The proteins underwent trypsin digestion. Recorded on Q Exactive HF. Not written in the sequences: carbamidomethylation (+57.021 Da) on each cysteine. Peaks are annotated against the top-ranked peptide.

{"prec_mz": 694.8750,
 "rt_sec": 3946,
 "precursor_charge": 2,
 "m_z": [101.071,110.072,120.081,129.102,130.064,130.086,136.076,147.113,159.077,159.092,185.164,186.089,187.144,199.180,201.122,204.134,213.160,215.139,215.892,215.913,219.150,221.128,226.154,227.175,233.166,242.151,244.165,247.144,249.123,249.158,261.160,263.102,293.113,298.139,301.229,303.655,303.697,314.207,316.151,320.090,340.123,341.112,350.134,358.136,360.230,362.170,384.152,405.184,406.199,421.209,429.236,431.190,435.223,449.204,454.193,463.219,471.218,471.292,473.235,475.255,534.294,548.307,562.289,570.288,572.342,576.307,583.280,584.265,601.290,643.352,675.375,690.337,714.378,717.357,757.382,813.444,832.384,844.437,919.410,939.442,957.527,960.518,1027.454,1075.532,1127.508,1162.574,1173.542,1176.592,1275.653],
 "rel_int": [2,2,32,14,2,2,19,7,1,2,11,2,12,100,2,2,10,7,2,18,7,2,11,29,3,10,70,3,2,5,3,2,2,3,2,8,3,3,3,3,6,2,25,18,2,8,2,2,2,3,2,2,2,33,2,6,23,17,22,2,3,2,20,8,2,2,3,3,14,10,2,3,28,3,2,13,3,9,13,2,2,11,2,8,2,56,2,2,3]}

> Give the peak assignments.
y1 +K 147.113 | y2 +P 244.165 | y5 +GGD 473.235 | y6 +Q 601.290 | y7 +I 714.378 | y8 +V 813.444 | y9 +F 960.518 | y10 +D 1075.532 | y11 +S 1162.574 | y12 +I 1275.653 | b2 +II 227.175 | b3 +S 314.207 | b4 +D 429.236 | b5 +F 576.307 | b6 +V 675.375 | y1-H2O 129.102 | y1-NH3 130.086 | y2-H2O 226.154 | y6-H2O 583.280 | y6-NH3 584.265 | a2 199.180 | a5 548.307 | internal VI-CO 185.164 | internal QG 186.089 | internal IS 201.122 | internal VI 213.160 | internal FV-CO 219.150 | internal IQ 242.151 | internal FV 247.144 | internal DF 263.102 | internal ISD-H2O 298.139 | internal ISD 316.151 | internal SDF 350.134 | internal QGGD 358.136 | internal FVI 360.230 | internal DFV 362.170 | internal SDFV 449.204 | internal ISDF 463.219 | internal DFVI 475.255 | imm. Q 101.071 | imm. F 120.081

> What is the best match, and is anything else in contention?
IISDFVIQGGDPK, 99%